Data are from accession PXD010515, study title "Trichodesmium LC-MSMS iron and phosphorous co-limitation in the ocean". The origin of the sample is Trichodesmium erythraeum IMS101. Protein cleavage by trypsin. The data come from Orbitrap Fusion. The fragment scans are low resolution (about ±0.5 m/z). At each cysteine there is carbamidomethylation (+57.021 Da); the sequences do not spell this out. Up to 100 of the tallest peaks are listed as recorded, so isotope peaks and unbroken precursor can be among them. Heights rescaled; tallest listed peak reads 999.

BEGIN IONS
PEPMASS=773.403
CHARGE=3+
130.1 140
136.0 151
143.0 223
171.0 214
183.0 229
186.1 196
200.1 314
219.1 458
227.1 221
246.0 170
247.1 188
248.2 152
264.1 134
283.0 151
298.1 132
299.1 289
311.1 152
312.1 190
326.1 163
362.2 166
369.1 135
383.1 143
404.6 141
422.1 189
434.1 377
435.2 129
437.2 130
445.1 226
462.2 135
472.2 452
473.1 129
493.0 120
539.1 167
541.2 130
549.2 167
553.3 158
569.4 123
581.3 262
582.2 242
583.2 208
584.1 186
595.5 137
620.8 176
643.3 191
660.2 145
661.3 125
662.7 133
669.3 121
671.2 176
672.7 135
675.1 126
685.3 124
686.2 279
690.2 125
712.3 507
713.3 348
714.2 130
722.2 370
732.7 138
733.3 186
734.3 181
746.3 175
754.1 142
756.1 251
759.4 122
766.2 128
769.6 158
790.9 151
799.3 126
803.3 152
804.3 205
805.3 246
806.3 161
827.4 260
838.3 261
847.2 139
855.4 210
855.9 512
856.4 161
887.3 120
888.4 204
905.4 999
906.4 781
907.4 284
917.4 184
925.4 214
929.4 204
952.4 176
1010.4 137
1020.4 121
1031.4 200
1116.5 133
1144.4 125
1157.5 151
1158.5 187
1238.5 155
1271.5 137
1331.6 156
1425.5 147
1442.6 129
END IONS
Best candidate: VAQYFGPITALHDPHAQPEVK
Probability correct: 99%
PTMs: none; Calculated mass: 2317.1855 Da; Intensity explained: 29%; Backbone bonds with an ion: 11 of 20; From protein: AMP-dependent synthetase and ligase (Tery_1829, Q114I9); Neutral mass: 2317.187 Da; Order not fixed by the main ion series: V1-A2, G6-I8, T9-L11, H15-Q17, P18-E19, V20-K21
Fragment ions:
* 905.4 = y8
* 855.9 = y16^2
* 472.2 = y4
* 434.1 = a4
* 722.2 = y13^2
* 299.1 = b3
* 581.3 = b11^2 or a5
* 756.1 = b14^2
* 445.1 = b4-NH3
* 143.0 = a2
* 171.0 = b2
* 888.4 = y8-NH3
* 671.2 = y6 or y12^2
* 746.3 = b7-NH3
* 246.0 = y2
* 1157.5 = y10
* 136.0 = immonium Y
* 1010.4 = y18^2
* 462.2 = b4
* 1442.6 = y13
* 473.1 = y4 isotope
* 1020.4 = y9